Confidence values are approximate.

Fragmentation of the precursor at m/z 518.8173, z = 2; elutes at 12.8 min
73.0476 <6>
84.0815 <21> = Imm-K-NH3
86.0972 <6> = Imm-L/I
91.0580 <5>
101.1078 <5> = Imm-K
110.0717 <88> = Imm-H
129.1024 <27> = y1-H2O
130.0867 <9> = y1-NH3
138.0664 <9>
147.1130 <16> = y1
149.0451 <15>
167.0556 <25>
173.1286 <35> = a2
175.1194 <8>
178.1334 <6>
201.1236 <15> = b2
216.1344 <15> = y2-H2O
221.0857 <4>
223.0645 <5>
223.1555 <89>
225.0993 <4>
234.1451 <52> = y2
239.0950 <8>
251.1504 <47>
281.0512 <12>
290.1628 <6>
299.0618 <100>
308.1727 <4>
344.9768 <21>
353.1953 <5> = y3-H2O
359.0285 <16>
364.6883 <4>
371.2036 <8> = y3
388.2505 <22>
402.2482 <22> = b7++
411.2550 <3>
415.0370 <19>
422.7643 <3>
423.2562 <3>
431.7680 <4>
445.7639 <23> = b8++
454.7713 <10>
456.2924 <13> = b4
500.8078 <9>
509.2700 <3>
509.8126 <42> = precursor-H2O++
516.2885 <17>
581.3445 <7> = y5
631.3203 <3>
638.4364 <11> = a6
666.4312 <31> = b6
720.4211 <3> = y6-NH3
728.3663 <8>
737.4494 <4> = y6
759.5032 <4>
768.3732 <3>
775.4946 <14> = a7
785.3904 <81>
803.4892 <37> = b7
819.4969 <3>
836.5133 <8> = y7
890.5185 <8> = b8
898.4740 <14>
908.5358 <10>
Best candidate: SLVRPLHSK
How sure: 99%
Modified residues: none
Formula: C46H81N15O12
Error: +1.1 ppm
Share of listed intensity explained: 46%
Bond coverage: 6 of 8
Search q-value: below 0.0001
Species: Frankia alni
Observed mass: 1035.620 Da
Looks chimeric with: HIGPDAAAQR, 2+, precursor 518.27. Ions: y1 175.1194, b2 251.1504, b3 308.1727, y5 516.2885, y6 631.3203, y7 728.3663, y8 785.3904, y9 898.4740

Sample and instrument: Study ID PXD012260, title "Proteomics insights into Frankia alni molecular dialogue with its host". The sample material stems from Frankia alni ACN14a. The enzyme used for digestion was trypsin. Tandem mass spectra were obtained on Q Exactive.